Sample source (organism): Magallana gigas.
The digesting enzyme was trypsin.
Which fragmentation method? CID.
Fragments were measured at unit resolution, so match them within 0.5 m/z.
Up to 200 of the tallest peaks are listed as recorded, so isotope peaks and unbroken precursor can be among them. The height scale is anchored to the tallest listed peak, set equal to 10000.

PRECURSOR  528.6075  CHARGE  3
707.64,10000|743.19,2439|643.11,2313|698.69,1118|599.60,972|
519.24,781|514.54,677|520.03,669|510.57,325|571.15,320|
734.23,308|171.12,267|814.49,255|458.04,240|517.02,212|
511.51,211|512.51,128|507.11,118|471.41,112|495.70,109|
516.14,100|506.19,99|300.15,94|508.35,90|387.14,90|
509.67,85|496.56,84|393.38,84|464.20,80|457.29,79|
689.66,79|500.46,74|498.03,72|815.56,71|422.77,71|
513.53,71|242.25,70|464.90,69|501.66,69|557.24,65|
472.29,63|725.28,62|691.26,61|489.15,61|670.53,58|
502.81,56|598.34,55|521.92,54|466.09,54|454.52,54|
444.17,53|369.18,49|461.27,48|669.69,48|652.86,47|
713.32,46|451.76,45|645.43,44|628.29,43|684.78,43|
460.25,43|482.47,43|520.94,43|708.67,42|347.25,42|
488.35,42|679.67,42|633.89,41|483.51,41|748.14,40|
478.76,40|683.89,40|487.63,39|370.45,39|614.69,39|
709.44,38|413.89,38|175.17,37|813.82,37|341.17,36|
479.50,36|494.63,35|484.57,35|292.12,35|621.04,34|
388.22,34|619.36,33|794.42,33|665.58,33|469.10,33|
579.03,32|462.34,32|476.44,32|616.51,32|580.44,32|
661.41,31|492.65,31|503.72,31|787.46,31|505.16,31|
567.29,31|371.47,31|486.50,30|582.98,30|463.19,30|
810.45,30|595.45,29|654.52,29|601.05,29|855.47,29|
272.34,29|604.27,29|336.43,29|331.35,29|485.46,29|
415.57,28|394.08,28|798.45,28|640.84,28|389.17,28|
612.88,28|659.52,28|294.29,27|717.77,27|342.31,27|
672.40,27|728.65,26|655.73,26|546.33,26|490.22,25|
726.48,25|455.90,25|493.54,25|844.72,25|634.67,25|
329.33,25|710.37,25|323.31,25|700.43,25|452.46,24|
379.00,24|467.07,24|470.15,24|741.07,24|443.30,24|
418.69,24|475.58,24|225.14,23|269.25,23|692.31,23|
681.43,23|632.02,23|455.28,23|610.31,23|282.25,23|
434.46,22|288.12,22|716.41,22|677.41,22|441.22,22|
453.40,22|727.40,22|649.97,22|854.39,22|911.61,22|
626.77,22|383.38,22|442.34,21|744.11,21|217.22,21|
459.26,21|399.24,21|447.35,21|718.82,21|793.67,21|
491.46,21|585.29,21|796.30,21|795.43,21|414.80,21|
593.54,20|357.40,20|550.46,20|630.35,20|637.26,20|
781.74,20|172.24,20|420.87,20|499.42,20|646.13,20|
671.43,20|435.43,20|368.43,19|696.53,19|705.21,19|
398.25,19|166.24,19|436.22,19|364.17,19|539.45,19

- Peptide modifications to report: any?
  No reportable modification.

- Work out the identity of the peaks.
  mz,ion
458.04,y7++
571.15,y9++
599.60,y10++
643.11,y11++
707.64,y12++
743.19,y13++
171.12,b2
698.69,y12-H2O++ or y12-NH3++

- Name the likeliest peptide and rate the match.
  VAESGILENNPERR (near certain)